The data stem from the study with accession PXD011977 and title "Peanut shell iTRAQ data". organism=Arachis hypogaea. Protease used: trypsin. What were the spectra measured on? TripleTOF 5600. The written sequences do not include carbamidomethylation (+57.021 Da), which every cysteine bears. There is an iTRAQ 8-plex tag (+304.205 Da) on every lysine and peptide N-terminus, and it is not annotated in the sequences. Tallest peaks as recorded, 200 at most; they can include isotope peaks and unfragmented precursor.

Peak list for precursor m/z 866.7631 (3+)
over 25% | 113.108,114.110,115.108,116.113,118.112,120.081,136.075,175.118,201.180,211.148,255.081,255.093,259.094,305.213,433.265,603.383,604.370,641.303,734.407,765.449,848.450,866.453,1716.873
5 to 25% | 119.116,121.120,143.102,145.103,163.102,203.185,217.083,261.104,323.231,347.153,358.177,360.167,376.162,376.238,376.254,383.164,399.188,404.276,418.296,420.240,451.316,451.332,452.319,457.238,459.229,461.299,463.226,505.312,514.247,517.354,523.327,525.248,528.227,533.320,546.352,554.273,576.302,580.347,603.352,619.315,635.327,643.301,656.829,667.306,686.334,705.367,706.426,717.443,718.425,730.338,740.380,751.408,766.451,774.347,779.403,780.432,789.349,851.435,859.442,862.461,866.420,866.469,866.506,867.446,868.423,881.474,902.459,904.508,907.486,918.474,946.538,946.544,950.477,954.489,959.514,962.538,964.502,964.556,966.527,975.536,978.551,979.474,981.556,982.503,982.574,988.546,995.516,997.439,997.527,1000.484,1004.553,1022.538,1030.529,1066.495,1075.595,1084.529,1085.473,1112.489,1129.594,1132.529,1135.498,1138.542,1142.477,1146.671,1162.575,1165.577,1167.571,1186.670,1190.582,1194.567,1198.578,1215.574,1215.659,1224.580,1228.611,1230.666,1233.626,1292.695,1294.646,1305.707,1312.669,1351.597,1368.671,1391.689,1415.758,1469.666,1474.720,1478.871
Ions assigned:
113.108,tag reporter
114.110,tag reporter
115.108,tag reporter
116.113,tag reporter
118.112,tag reporter
119.116,tag reporter
121.120,tag reporter
175.118,y1
305.213,tag ion
433.265,b1
546.352,b2
554.273,y4
603.383,b3
641.303,y5
734.407,b4
740.380,y6
868.423,y7
881.474,b5
964.502,b6-H2O
979.474,y8-H2O
1066.495,y9-H2O
1084.529,y9
1129.594,b7
1230.666,b8
1351.597,y12-NH3
1368.671,y12
Sequence: QIGMFTFTGLNSEQVSFMTR - very strong, 99%
Molecular formula: C108[13C]7H180N29[15N]O34S2
Precursor error: -9.6 ppm
Matched intensity: 25%
Bonds covered: 13 of 19
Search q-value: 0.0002
Observed mass: 2597.267 Da
Residues whose order the peaks leave open: T6-F7, G9-N11, S12-E13, F17-T19